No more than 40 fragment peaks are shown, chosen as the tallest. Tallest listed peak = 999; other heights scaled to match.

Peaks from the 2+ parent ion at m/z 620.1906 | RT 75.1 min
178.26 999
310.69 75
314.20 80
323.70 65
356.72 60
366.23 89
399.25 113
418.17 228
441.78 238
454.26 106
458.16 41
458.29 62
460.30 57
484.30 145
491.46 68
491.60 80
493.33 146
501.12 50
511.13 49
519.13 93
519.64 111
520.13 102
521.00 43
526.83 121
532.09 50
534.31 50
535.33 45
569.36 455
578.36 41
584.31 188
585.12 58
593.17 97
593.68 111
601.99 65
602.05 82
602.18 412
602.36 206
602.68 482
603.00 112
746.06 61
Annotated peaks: none made
Leading candidate: not identified

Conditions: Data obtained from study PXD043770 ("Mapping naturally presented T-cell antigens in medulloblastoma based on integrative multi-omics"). The sample was prepared from Homo sapiens. Recorded for this sample: material: brain tumor tissue; clinical group: medulloblastoma; extract: HLA class I immunoprecipitation (W6/32). Protease: none. Tandem mass spectra were obtained on Orbitrap Fusion Lumos by means of CID fragmentation.